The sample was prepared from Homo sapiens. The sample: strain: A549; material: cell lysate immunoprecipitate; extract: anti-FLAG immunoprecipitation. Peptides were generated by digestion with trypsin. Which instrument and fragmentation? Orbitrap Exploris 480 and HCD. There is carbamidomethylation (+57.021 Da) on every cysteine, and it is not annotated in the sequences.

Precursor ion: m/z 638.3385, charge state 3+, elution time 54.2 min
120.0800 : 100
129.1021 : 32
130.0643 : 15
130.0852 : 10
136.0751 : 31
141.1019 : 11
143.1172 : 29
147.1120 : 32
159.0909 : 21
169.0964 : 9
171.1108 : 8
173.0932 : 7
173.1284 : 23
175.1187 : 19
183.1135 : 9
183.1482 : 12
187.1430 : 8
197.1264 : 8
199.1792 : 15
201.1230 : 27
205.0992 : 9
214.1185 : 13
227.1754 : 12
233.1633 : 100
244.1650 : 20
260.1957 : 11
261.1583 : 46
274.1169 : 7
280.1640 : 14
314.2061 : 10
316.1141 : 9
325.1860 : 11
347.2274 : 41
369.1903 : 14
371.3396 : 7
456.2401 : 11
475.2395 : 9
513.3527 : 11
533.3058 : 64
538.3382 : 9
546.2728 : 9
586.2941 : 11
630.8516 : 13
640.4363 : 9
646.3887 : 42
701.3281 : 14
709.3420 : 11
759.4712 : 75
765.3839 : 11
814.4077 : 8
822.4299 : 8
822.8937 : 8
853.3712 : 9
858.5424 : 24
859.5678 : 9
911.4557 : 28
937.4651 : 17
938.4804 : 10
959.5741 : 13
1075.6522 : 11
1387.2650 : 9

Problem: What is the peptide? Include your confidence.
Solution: FIMTASSDTTVLIWSLK - very high, 99%

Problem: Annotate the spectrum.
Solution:
- F immonium, 120.0800
- y1-18, 129.1021
- y1-17, 130.0852
- y1, 147.1120
- W immonium, 159.0909
- int(TV-28), 173.1284
- int(TV-18), 183.1135
- int(LI-28), 199.1792
- int(TV), 201.1230
- int(LI), 227.1754
- a2, 233.1633
- y2, 260.1957
- b2, 261.1583
- int(WS), 274.1169
- int(TVL), 314.2061
- y3, 347.2274
- b4-18, 475.2395
- y4, 533.3058
- b5-18, 546.2728
- y5, 646.3887
- y6, 759.4712
- b8, 853.3712
- y7, 858.5424

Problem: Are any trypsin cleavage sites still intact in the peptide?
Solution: Zero missed sites.

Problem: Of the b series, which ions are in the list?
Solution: b2 and b8.